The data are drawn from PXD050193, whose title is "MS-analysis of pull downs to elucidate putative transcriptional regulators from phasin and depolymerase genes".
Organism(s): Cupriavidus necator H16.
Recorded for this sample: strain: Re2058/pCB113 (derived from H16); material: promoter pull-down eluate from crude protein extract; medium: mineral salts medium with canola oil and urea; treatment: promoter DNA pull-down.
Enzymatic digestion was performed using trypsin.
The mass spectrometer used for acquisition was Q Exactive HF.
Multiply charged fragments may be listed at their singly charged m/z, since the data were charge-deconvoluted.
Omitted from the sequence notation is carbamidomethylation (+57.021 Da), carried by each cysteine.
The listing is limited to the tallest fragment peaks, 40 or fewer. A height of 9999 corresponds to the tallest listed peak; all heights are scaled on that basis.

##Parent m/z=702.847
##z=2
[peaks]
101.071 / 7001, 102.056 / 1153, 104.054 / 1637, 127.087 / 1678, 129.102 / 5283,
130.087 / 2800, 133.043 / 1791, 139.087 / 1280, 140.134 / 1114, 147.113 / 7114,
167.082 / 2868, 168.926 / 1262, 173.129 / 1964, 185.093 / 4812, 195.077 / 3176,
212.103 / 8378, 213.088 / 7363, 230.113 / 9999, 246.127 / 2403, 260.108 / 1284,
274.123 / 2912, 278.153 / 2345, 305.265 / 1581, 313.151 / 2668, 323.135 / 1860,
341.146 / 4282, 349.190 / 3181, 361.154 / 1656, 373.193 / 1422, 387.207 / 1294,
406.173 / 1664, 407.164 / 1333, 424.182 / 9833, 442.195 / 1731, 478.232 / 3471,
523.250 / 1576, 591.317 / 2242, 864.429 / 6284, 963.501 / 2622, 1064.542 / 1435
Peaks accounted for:
ion	m/z
y1 +K	147.113
y2 +M	278.153
y3 +A	349.190
y4 +E	478.232
y5 +I	591.317
y7 +CI	864.429
y8 +V	963.501
y9 +T	1064.542
b2 +(+26.02)-EG	213.088
b3 +Q	341.146
b4 +T	442.195
y1-H2O	129.102
y1-NH3	130.087
b2-H2O	195.077
b3-H2O	323.135
b4-H2O	424.182
b5-H2O	523.250
a2	185.093
a3	313.151
int QT-H2O	212.103
int QT	230.113
int CI-CO	246.127
int VC	260.108
int CI	274.123
int TVC	361.154
int VCI	373.193
int CII	387.207
imm Q	101.071
imm E	102.056
imm M	104.054
imm C(cam)	133.043
Assignment: (+26.02)-EGQTVCIIEAMK
Match probability: 85%
Calculated monoisotopic mass: 1403.6789 Da; Explained intensity: 89%; Cleavages seen: 9 of 11; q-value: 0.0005; Protein match: Biotin carboxyl carrier protein of acetyl-CoA carboxylase (accB, Q0K6X5); Location: 110-121; Order taken from the database: E1-G2, C6-I7